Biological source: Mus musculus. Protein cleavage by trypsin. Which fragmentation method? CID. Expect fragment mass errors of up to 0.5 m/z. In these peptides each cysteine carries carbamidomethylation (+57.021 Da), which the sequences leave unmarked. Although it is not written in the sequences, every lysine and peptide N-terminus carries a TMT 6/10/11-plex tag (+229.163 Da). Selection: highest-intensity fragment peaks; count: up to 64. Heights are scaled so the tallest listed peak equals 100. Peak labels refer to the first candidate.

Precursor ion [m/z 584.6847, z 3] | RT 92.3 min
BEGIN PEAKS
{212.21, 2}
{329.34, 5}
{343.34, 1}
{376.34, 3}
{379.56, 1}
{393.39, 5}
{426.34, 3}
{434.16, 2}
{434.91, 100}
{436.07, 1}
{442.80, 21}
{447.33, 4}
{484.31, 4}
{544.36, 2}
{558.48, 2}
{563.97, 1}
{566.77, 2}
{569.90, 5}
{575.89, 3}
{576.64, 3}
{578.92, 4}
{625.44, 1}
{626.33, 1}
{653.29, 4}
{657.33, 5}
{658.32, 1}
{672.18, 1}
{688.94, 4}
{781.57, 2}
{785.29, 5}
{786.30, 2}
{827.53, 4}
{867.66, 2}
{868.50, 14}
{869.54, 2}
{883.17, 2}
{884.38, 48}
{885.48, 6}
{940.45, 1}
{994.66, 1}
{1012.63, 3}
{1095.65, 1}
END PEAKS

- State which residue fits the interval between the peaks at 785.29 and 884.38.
  With a residue mass of 99.07, valine (V) matches the gap of 99.09.

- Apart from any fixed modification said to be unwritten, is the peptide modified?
  No.

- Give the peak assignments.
  376.34,y1 +K
447.33,y2 +A
657.33,y4 +PL
329.34,y4^2+
868.50,y6 +PN
434.91,y6^2+
484.31,y7^2+ +V
558.48,b3 +AQE
785.29,b5 +NI
884.38,b6 +V
442.80,b6^2+
688.94,b11^2+
578.92,prec-H2O^3+
658.32,y4 M+1
786.30,b5 M+1
869.54,y6 M+1
885.48,b6 M+1

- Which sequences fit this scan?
    AQENIVPNPLAK (99%)

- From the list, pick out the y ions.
  y1, y2, y4, y6 and y7.

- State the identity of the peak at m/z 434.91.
  The peak at m/z 434.91 is y6^2+: the last 6 residues (PNPLAK), charge 2+.

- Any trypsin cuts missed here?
  No missed sites.